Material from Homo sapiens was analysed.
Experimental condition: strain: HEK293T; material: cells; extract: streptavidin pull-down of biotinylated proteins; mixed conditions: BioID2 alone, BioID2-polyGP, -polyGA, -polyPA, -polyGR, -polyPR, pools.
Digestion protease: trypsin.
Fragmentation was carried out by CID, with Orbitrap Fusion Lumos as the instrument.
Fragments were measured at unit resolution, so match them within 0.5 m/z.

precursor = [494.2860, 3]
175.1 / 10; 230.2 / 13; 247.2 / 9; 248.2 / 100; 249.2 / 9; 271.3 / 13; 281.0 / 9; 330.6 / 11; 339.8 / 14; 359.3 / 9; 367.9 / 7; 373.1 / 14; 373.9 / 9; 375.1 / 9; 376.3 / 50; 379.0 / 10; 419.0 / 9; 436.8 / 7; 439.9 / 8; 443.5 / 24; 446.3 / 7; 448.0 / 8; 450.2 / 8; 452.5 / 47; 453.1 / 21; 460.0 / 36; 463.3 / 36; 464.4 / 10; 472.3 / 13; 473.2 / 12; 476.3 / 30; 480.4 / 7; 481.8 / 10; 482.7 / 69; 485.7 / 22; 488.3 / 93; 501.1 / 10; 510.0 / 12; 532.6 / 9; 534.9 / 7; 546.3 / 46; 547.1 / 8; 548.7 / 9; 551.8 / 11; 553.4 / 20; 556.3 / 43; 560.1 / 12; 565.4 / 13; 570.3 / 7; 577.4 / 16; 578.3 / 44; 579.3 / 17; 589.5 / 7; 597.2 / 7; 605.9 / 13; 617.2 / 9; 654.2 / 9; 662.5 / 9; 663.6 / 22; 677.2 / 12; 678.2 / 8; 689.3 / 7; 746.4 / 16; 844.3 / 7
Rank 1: NRPPLPAGTNSK(tmt) (prob. 99%)
Modified residues: a TMT 6/10/11-plex tag on K12
Monoisotopic mass: 1479.8361 Da
Error: +0.1 ppm
Explained intensity: 35%
Backbone bonds with an ion: 7 of 11
Organism: Homo sapiens
Precursor neutral mass: 1479.836 Da
What each peak is:
- prec-H2O+++, 488.3
- y1+, 376.3
- y7++, 452.5
- b5+, 578.3
- y2+, 463.3
- b11++, 553.4
- b5+ isotope, 579.3
- b7+, 746.4
- y3+, 577.4
- y4++, 339.8
- b2+, 271.3
- y10++, 605.9
- b10++, 510.0
- y2+ isotope, 464.4
- y1-NH3+, 359.3
- y2-NH3+, 446.3